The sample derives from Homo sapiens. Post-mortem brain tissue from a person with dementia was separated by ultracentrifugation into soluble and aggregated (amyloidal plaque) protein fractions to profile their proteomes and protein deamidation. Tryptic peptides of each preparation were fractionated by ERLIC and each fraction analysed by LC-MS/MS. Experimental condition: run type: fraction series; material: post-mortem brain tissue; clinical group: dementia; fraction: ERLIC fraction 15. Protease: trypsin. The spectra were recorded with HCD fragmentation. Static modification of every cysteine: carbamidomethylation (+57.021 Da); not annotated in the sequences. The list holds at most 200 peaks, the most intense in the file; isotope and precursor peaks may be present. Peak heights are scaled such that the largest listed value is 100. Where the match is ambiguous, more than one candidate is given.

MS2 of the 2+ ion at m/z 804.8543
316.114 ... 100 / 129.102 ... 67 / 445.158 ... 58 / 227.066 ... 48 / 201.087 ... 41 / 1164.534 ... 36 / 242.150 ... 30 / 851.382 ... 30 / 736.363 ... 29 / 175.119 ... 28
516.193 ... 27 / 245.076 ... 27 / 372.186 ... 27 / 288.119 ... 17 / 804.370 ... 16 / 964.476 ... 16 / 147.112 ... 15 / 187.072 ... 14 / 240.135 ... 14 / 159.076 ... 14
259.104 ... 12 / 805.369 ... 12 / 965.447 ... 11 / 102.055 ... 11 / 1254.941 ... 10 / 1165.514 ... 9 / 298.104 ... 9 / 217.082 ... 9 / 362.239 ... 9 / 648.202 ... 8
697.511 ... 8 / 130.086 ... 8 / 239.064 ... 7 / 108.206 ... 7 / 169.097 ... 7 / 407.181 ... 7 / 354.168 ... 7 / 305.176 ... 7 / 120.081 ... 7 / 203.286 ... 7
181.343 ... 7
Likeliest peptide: [Acetyl]-SDAEAEIDMENSKK [very strong]
Elemental formula: C64H105N17O29S
Precursor mass error: -2.8 ppm
Matched intensity: 62%
Protein match: Talin-2 (TLN2, Q9Y4G6)
Interpreted peaks:
ion	m/z
y1+	147.112
y3+	362.239
y6+	736.363
y8+	964.476
b2+	245.076
b3+	316.114
b4+	445.158
b5+	516.193
y1-H2O+	129.102
y1-NH3+	130.086
b2-H2O+	227.066
b3-H2O+	298.104
a1+	102.055
a2+	217.082
a3+	288.119
internal DA-CO	159.076
internal DA	187.072
internal AE	201.087